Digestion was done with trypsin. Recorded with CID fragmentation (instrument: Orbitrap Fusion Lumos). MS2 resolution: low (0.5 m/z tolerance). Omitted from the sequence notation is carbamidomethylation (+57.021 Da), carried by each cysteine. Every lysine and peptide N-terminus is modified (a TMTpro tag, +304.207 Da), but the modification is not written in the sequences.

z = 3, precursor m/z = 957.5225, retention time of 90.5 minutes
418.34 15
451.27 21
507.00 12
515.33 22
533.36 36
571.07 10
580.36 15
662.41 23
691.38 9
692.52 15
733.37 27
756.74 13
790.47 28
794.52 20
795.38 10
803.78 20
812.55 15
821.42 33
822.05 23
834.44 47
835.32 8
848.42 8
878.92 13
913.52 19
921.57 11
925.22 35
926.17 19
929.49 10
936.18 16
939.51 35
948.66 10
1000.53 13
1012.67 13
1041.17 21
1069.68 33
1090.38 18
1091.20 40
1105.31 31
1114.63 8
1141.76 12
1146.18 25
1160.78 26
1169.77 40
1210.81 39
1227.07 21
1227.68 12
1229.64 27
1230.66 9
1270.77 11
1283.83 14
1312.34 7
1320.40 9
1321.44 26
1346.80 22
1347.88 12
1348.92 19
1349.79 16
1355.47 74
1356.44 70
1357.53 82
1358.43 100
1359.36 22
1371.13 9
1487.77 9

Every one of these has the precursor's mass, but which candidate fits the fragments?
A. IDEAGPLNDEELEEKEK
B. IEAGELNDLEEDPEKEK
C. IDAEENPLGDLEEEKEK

Option A, IDEAGPLNDEELEEKEK. A count of matched b and y ions gives 29 for A, 10 for B and 17 for C.

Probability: 0.99
Fragment annotation:
mz,ion
1169.77,y15²⁺
1210.81,b16²⁺
533.36,b2
1069.68,y13²⁺
821.42,y8²⁺
1105.31,y14²⁺
790.47,b5
733.37,b4
1229.64,b9
1160.78,y15-H2O²⁺
1146.18,b15²⁺
662.41,b3
515.33,b2-H2O
1041.17,y12²⁺
451.27,y1
1227.07,y16²⁺
936.18,y10²⁺
418.34,b1
692.52,y6²⁺
580.36,y2
1012.67,y3
1000.53,b7
878.92,y9²⁺
1141.76,y4
507.00,y3²⁺
1270.77,y5
1230.66,b9+i
1487.77,b11
1114.63,b8